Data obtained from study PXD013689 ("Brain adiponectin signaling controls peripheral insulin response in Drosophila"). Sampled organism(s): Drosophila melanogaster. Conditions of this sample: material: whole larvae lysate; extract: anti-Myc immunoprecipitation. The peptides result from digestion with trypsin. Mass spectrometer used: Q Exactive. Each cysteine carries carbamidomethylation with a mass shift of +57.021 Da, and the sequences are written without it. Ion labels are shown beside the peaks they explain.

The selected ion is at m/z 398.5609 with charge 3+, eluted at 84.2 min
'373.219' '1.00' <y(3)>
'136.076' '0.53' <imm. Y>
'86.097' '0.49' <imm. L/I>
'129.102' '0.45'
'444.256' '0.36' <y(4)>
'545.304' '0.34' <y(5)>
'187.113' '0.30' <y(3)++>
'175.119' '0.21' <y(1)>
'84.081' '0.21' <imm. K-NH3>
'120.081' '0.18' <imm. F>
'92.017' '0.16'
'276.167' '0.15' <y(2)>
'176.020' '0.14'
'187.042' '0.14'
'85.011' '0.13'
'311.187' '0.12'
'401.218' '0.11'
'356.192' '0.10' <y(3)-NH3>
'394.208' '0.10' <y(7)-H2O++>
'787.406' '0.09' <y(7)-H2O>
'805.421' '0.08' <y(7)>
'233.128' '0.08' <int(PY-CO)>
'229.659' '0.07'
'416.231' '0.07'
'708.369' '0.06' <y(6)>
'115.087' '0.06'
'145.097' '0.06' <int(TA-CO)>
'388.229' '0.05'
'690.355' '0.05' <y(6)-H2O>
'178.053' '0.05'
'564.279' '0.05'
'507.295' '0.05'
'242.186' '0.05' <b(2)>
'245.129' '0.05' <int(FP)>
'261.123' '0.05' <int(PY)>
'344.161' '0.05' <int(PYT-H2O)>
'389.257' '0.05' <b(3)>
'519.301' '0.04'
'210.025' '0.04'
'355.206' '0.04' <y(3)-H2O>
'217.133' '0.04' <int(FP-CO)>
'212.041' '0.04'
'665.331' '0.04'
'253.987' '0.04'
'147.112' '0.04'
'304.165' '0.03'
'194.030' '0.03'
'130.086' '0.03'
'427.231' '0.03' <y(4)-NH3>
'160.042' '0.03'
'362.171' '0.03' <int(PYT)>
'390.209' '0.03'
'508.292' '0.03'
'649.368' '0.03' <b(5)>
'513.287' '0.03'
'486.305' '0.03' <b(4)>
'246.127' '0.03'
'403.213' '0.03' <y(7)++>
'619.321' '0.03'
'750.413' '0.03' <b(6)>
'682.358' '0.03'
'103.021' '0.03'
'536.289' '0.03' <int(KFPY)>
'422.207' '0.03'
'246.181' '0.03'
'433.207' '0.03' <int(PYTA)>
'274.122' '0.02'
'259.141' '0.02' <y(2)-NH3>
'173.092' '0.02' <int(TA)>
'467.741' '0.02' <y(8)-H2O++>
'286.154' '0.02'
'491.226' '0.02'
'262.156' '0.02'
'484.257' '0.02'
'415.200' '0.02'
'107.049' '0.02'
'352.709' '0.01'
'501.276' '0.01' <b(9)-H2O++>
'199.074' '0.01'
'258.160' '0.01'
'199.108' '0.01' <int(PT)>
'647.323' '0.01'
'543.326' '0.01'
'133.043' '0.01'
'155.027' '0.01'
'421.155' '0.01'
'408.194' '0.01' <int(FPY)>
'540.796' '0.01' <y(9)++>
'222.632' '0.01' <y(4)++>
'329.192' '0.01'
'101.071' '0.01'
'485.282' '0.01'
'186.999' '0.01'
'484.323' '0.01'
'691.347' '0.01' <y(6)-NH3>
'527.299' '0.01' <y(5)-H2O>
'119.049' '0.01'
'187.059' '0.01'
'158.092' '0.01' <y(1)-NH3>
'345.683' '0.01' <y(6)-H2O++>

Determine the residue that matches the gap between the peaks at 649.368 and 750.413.
The difference is 101.045, which corresponds to threonine (T), residue mass 101.048.

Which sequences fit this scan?
1. IKFPYTAPTR | 99%

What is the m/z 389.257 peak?
You are looking at b(3) at m/z 389.257, which corresponds to the first 3 residues (IKF), charge 1+.

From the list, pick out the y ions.
y1, y2, y3, y4, y5, y6, y7 and y9.

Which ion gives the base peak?
The peak at m/z 373.219 is the ion y(3), which here means the last 3 residues (PTR), charge 1+.

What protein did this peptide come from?
Large ribosomal subunit protein eL14 (RpL14, P55841), residues 62 to 71; number of other genes with the same peptide: 1.